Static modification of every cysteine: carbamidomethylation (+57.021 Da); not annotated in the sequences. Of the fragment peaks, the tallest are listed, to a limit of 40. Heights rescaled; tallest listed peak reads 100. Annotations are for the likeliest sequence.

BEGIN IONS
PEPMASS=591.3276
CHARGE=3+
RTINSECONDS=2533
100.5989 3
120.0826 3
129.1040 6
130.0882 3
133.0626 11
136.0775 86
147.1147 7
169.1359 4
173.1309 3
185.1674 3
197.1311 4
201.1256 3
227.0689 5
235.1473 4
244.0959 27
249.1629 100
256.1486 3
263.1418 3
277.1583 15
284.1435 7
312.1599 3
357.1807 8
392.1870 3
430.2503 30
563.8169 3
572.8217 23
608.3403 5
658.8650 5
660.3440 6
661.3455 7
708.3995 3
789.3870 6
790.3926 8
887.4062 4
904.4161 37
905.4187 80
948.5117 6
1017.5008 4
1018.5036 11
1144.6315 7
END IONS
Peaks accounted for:
244.0959  b2
572.8217  y11++
357.1807  b3
147.1147  y1
1144.6315  y11
129.1040  y1-H2O
948.5117  y9
658.8650  y13++
608.3403  y12++
227.0689  b2-NH3
708.3995  y14++
130.0882  y1-NH3
563.8169  y11-H2O++
Likeliest peptide: DQLVTAPVGTSLKDAEK (90%)
Chemical formula: C76H130N20O28 | Monoisotopic mass: 1770.9363 Da | Precursor error: +13.9 ppm | Backbone bonds with an ion: 7 of 16 | Protein match: Inosine-5'-monophosphate dehydrogenase (guaB, A0AAW9K2J8) | Taxon: Carnobacterium maltaromaticum | Order not shown by the fragments: D1-Q2, P7-V8, G9-E16
Probably mixed in: YIDETEPWK/2 at m/z 590.79, with b2 277.1583, b3 392.1870, y3 430.2503, y5 660.3440, y6 789.3870, y7 904.4161, y8 1017.5008

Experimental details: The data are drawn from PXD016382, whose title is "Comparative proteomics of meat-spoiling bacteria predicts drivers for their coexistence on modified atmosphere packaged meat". Sample details: material: bacterial cells; medium: meat simulation medium; time: exponential growth phase. The proteins had been digested by trypsin. Setup: Q Exactive HF-X, HCD.